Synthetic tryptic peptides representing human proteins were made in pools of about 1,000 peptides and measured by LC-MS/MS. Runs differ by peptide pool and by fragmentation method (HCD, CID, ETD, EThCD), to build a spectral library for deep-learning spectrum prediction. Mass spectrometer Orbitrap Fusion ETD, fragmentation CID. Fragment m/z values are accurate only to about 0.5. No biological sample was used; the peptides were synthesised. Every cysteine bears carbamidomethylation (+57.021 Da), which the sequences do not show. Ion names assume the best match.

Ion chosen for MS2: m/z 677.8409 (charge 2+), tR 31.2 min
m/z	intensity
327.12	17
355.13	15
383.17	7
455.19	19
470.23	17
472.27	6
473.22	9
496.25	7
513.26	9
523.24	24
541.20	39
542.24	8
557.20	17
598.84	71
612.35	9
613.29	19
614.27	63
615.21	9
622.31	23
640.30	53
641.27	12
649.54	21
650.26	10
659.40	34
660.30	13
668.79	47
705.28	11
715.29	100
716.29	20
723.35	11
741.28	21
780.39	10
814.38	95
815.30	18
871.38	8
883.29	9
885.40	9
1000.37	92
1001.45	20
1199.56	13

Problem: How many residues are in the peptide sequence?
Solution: Peptide length = 13 residues.

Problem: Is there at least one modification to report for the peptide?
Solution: No reportable modification.

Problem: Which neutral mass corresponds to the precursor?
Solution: Subtract 1.00728 from the m/z and multiply the result by 2: 1353.667 Da.

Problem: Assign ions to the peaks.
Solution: [(383.17, "y3"), (470.23, "y4"), (557.20, "y5"), (614.27, "y6"), (715.29, "y7"), (814.38, "y8"), (1000.37, "y9"), (598.84, "y11(2+)"), (355.13, "b4"), (541.20, "b5"), (640.30, "b6"), (741.28, "b7"), (885.40, "b9"), (1199.56, "b12"), (523.24, "b5-18"), (622.31, "b6-18"), (723.35, "b7-18"), (780.39, "b8-18"), (327.12, "a4"), (513.26, "a5"), (612.35, "a6"), (668.79, "precursor-18(2+)"), (542.24, "b5 M+1"), (615.21, "y6 M+1"), (641.27, "b6 M+1"), (716.29, "y7 M+1"), (815.30, "y8 M+1"), (1001.45, "y9 M+1")]

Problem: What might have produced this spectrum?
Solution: TGPVWVTGSSQVH
Confidence: high
Lower-ranked matches: n/a

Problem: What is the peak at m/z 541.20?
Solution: m/z 541.20, ion b5, the first 5 residues (TGPVW), charge 1+.